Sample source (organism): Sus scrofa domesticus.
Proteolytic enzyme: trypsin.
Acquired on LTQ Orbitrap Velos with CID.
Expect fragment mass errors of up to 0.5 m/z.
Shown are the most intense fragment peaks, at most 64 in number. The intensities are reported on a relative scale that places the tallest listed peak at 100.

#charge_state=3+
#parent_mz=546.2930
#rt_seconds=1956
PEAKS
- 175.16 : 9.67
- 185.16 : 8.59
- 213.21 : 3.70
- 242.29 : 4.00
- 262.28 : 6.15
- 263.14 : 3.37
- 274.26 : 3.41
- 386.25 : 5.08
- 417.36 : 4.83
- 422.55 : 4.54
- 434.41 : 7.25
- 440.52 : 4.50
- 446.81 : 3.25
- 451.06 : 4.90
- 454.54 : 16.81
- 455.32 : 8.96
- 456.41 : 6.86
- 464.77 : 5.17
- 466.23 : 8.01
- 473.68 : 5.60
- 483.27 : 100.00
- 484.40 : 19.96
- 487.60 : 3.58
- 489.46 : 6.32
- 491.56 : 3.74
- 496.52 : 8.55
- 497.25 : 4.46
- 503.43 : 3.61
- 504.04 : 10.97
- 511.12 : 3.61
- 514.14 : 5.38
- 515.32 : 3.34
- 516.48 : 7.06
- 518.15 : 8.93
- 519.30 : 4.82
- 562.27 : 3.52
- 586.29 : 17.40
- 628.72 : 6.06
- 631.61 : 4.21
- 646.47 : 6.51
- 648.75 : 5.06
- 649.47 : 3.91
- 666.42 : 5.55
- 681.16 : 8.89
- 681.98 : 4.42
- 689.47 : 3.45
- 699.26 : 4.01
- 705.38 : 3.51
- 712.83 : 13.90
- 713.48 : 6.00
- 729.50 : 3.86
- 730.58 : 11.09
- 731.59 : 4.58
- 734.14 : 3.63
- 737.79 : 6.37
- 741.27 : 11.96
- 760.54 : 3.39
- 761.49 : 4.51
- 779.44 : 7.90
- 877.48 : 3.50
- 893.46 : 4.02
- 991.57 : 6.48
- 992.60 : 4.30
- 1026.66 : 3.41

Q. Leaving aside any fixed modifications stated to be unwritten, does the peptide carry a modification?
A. Yes, it bears oxidation on M3 and oxidation on M11.

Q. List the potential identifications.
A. VIM[+15.9949]RVDFNVPM[+15.9949]KR
Reliability: very strong, 99%
Other possibilities: none in contention

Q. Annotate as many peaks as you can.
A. 175.16 y1+, 185.16 a2+, 213.21 b2+, 274.26 y4++, 454.54 y7++, 496.52 b8++, 516.48 b4+, 646.47 y5+, 712.83 y11++, 730.58 b6+, 731.59 b6+ iso1, 760.54 y6+, 877.48 b7+, 991.57 b8+, 992.60 b8+ iso1

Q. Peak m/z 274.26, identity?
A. You are looking at y4++ at m/z 274.26, which corresponds to the last 4 residues (PMKR), charge 2+.